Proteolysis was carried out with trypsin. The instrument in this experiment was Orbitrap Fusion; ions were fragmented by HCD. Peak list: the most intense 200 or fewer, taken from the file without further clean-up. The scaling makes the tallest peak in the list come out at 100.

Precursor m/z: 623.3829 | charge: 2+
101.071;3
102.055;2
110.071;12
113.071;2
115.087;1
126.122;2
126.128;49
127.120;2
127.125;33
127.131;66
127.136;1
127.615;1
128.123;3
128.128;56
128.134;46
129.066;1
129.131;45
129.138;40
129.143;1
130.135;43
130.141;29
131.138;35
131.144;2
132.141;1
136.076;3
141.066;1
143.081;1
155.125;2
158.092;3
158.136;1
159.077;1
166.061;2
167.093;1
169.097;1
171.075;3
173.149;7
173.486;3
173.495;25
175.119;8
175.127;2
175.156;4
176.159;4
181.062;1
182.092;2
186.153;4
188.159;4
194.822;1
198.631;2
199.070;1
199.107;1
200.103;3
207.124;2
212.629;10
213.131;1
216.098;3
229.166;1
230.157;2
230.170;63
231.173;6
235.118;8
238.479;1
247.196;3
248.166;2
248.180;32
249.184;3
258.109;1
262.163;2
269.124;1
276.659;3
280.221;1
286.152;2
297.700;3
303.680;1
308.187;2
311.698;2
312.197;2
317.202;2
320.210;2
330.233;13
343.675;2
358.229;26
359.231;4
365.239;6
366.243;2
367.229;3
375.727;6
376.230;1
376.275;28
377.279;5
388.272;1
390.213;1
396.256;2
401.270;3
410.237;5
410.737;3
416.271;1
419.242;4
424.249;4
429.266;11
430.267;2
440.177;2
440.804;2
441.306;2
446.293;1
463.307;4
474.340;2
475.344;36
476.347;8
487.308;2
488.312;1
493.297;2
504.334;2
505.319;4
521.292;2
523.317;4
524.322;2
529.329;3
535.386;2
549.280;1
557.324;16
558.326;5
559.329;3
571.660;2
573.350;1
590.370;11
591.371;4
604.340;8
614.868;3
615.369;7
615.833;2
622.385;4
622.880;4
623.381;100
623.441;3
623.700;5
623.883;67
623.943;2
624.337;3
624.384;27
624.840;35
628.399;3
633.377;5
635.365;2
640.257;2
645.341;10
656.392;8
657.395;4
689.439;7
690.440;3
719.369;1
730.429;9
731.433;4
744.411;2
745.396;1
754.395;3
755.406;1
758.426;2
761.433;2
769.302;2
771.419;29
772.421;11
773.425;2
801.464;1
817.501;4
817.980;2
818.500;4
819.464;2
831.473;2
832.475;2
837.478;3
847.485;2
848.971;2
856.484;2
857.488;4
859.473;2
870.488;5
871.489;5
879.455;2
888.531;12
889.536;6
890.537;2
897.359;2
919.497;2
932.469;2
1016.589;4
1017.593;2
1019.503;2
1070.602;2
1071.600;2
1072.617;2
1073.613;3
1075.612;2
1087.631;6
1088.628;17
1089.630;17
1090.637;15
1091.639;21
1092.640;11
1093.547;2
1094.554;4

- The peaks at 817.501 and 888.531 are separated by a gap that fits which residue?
  The observed gap, 71.030, agrees with the residue mass of alanine (A), 71.037.

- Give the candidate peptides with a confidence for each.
  - (tmt)-QAQVDVK(tmt): 99%

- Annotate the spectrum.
  y1 +K(tmt) (376.275) | y2 +V (475.344) | y3 +D (590.370) | y4 +V (689.439) | y5 +Q (817.501) | y6 +A (888.531) | b1 +(tmt)-Q (358.229) | b2 +A (429.266) | b3 +Q (557.324) | b4 +V (656.392) | b5 +D (771.419) | b6 +V (870.488) | b5-NH3 (754.395) | a1 (330.233) | a2 (401.270) | a3 (529.329) | a4 (628.399) | precursor-NH3++ (614.868) | precursor++ (623.381) | immonium Q (101.071) | intact tag (230.170) | reporter (126.122) | reporter (126.128) | reporter (127.120) | reporter (127.125) | reporter (127.131) | reporter (127.136) | reporter (128.123) | reporter (128.128) | reporter (128.134) | reporter (129.131) | reporter (129.138) | reporter (129.143) | reporter (130.135) | reporter (130.141) | reporter (131.138) | reporter (131.144) | reporter iso1 (132.141) | intact tag iso1 (231.173) | b1 iso1 (359.231) | y1 iso1 (377.279) | b2 iso1 (430.267) | y2 iso1 (476.347) | b3 iso1 (558.326) | b3 iso2 (559.329) | y3 iso1 (591.371) | precursor++ iso1 (623.883) | precursor++ iso2 (624.384) | b4 iso1 (657.395) | y4 iso1 (690.440) | b5-NH3 iso1 (755.406) | b5 iso1 (772.421) | b5 iso2 (773.425) | y5 iso1 (818.500) | b6 iso1 (871.489) | y6 iso1 (889.536) | y6 iso2 (890.537)